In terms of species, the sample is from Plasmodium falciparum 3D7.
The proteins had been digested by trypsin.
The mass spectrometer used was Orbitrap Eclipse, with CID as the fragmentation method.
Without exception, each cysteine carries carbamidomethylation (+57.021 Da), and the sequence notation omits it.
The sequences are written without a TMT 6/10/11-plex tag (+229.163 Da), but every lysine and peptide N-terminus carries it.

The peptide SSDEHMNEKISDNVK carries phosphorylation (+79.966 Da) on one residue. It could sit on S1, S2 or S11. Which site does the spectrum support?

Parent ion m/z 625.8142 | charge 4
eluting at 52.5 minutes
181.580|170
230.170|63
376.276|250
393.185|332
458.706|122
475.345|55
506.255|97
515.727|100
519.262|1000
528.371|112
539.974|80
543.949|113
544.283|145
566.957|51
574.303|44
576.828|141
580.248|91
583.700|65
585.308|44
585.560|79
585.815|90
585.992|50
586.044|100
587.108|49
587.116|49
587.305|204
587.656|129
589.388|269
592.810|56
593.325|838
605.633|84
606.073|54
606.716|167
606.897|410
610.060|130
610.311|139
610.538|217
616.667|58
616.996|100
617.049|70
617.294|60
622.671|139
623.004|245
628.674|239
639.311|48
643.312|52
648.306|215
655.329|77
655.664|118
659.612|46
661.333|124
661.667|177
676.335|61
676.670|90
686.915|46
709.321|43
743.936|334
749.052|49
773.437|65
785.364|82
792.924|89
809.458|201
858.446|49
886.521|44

The site turns out to be S11: SSDEHMNEKIS[Phospho]DNVK. Localization to S11 is in line with b5^2 at 393.185, b3 at 519.262 and b4 at 648.306; localization to S2 is not. b5^2 at 393.185, b3 at 519.262 and b4 at 648.306 can be matched with the modification on S11, but not with it on S1.

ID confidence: very high, 99%
Peaks accounted for: 230.170 = whole tag | 376.276 = y1 | 393.185 = b5^2 | 458.706 = b6^2 | 475.345 = y2 | 506.255 = b9^3 | 515.727 = b7^2 | 519.262 = b3 | 543.949 = b10^3 | 544.283 = b10^3 iso1 | 580.248 = b8^2 | 589.388 = y3 | 648.306 = b4 | 661.333 = y12^3 | 661.667 = y12^3 iso1 | 686.915 = y8-98^2 | 743.936 = y9-98^2 | 773.437 = y5-98 | 785.364 = b5 | 792.924 = y9^2 | 809.458 = y10-98^2 | 858.446 = y10^2 | 886.521 = y6-98